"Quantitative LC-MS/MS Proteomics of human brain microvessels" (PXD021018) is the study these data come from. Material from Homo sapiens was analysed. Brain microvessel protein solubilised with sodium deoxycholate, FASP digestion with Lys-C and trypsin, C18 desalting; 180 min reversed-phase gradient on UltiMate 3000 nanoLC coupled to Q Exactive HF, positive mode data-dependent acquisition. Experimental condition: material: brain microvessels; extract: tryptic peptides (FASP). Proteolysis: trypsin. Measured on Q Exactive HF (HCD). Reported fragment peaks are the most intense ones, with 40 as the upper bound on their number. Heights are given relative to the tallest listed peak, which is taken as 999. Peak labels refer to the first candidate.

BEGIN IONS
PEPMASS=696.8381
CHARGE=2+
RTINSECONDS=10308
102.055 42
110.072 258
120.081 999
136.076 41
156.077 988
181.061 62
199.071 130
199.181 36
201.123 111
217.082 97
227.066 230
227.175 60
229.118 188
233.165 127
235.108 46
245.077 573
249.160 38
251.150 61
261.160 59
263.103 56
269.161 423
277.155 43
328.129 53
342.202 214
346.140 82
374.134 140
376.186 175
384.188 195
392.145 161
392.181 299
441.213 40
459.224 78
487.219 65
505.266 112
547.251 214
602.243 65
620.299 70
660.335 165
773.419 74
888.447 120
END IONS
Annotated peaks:
102.055 a1
110.072 imm(H)
120.081 imm(F)
136.076 imm(Y)
156.077 y1
199.181 int. IL-CO
201.123 int. LD-CO
217.082 a2
227.066 b2-H2O
227.175 int. IL
229.118 int. LD
233.165 int. FL-CO
235.108 int. DF-CO
245.077 b2
249.160 int. LY-CO
251.150 y2-H2O
261.160 int. FL
263.103 int. DF
269.161 y2
277.155 int. LY
342.202 int. LDI
374.134 b3-H2O
376.186 int. DFL
384.188 y3
392.145 b3
392.181 int. LYD
487.219 b4-H2O
505.266 int. DILY
547.251 y4
602.243 b5-H2O
660.335 y5
773.419 y6
888.447 y7
Top candidate: EDFLDILYDIH
ID confidence: almost certain, 99%
Formula: C65H93N13O21
Calculated monoisotopic mass: 1391.6609 Da
Precursor mass error: +0.5 ppm
Matched intensity: 93%
Bonds covered: 9 of 10
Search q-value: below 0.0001
Protein match: Laminin subunit alpha-2 (LAMA2, P24043)
Observed mass: 1391.662 Da
Termini: one end was not made by the enzyme
Order not shown by the fragments: E1-D2